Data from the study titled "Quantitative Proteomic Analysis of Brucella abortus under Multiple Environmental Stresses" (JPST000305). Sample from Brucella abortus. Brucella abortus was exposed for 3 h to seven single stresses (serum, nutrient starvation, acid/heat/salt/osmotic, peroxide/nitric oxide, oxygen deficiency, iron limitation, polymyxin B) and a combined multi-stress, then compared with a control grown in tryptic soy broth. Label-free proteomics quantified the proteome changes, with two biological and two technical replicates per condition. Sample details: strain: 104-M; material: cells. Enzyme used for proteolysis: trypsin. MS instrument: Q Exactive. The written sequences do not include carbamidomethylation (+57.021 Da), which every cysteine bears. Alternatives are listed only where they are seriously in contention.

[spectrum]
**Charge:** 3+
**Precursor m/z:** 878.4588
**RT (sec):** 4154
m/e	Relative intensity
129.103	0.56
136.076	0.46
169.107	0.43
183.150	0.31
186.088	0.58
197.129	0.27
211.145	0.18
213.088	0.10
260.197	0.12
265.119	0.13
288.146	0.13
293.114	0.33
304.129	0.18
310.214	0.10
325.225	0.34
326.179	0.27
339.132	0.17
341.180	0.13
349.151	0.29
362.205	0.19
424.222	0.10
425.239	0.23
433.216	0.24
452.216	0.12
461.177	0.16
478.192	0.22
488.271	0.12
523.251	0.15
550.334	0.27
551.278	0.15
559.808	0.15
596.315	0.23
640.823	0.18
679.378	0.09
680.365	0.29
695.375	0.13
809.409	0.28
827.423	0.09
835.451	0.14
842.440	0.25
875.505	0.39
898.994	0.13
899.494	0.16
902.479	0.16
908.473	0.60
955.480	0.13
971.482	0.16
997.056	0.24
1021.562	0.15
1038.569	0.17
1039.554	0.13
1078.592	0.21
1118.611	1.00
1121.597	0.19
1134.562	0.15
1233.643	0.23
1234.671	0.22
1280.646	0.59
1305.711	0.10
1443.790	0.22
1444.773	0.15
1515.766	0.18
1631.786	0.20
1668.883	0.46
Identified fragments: y2+ +LK 260.20 | y6+ 680.37 | y7+ +E 809.41 | y8+ +V 908.47 | y9+ +I 1021.56 | y10+ +P 1118.61 | y10++ 559.81 | y11+ +D 1233.64 | y13+ +PL 1443.79 | y16+ +PGA 1668.88 | y17++ +K 898.99 | y19++ +PV 997.06 | y20++ +Y 1078.59 | b2+ +AN 186.09 | b3+ +Y 349.15 | b4+ +E 478.19 | b14+ 1515.77 | y1-H2O+ 129.10 | b9-NH3++ 523.25 | b10-H2O++ 551.28 | internal PL-CO 183.15 | internal PV 197.13 | internal PL 211.15 | internal DP 213.09 | internal YE-CO 265.12 | internal YE 293.11 | internal PIV 310.21 | internal PVK 325.23 | internal DPIV 425.24 | internal PVKPGA 550.33 | immonium Y 136.08 | y17++ iso1 899.49
Interpretation: ANYEYPVKPGAPLDPIVESFGELK, secure
PTMs: none | Precursor mass error: +4.6 ppm | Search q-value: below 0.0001 | Species: Brucella abortus | Precursor neutral mass: 2632.355 Da | Order not fixed by the main ion series: A1-N2, P6-V7, P9-A11, P12-L13, S19-E22, L23-K24
Probably co-isolated: ETGVGPWFKPVTAEYEFVYAGTGK, charge 3, m/z 878.44; its peaks: y4+ 362.21 | y7+ 695.38 | y8+ 842.44 | y9+ 971.48